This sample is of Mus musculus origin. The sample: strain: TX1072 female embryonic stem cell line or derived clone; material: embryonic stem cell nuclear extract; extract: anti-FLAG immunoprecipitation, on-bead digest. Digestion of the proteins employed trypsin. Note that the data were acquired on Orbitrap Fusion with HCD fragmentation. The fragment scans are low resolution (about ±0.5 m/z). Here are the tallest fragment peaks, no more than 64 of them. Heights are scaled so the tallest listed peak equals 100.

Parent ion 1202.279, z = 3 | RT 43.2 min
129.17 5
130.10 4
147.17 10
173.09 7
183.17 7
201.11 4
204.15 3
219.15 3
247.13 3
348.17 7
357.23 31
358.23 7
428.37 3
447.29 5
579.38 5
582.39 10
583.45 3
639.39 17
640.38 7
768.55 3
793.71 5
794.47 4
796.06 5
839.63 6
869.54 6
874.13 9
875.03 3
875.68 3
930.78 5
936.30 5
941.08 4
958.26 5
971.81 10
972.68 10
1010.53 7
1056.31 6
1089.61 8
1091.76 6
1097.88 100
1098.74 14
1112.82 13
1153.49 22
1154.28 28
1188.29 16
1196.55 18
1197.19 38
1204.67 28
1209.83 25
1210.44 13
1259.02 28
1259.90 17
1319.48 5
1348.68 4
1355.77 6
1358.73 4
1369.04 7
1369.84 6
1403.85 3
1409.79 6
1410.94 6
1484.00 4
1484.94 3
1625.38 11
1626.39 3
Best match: SLDGAAAAESTDRSPRPTSAPAIAQSQVTEGPGAPIK 0.90
Chemical formula: C151H250N46O56; Calculated mass: 3603.8129 Da; Matched intensity: 30%; Bonds covered: 11 of 36; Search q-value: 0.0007
Ion assignments: 147.17 [y1] | 357.23 [y3] | 428.37 [y4] | 582.39 [y6] | 639.39 [y7] | 768.55 [y8] | 869.54 [y9] | 1010.53 [y21 2+] | 1259.02 [y25 2+] | 201.11 [b2] | 1089.61 [b12] | 971.81 [b20 2+] | 1484.00 [b30 2+] | 129.17 [y1-H2O] | 183.17 [b2-H2O] | 173.09 [a2] | 874.13 [b27-H2O 3+ or b27-NH3 3+] | 1196.55 [parent-H2O 3+] | 358.23 [y3 13C] | 583.45 [y6 13C] | 640.38 [y7 13C]